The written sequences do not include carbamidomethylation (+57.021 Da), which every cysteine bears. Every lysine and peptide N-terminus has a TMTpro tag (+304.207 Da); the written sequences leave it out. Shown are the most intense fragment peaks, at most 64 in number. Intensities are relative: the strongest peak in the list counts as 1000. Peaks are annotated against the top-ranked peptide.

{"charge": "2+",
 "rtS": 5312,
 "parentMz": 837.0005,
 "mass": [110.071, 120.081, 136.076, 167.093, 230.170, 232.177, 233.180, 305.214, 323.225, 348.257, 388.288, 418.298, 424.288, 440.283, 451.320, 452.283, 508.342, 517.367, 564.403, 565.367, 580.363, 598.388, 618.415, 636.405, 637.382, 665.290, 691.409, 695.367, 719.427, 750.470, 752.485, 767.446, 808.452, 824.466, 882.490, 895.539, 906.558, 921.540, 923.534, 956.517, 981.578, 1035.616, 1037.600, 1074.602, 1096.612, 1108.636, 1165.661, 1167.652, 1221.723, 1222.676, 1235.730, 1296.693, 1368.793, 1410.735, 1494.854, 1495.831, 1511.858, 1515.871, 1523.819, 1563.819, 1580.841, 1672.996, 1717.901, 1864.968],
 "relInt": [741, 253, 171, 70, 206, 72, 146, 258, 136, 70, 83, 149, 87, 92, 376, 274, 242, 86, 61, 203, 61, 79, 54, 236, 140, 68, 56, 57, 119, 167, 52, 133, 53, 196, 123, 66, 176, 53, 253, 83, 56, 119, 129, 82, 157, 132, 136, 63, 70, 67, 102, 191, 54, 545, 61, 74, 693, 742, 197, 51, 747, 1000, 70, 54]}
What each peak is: 451.320 y1+ | 508.342 y2+ | 637.382 y3+ | 750.470 y4+ | 906.558 y6+ | 1037.600 y7+ | 1108.636 y8+ | 1221.723 y9+ | 452.283 b1+ | 565.367 b2+ | 636.405 b3+ | 767.446 b4+ | 824.466 b5+ | 923.534 b6+ | 1165.661 b8+ | 1222.676 b9+ | 424.288 a1+ | 895.539 a6+ | 1672.996 precursor+ | 120.081 imm(F) | 305.214 intact tag
Candidate sequences:
- FLAMGVLEGK - 99%
Mods: only the fixed ones; Molecular formula: C65[13C]14H131N13[15N]4O19S; Calculated monoisotopic mass: 1671.9879 Da; Precursor error: -0.9 ppm; Share of listed intensity explained: 40%; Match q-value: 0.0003; Protein match: Ubiquitin carboxyl-terminal hydrolase 25 (Usp25, A0A8I5ZPF8); Position in protein: 304-313; Measured neutral mass: 1671.986 Da; Residues whose order the peaks leave open: none

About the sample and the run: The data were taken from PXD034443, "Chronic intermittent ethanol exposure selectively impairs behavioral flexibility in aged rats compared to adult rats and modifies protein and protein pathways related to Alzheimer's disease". Taxon: Rattus norvegicus. The sample: material: hippocampus; time: aged (70 weeks old at start); tmt mix: ethanol gavage and water gavage rats; fraction: 20. The proteins had been digested by trypsin. Instrument | Q Exactive HF.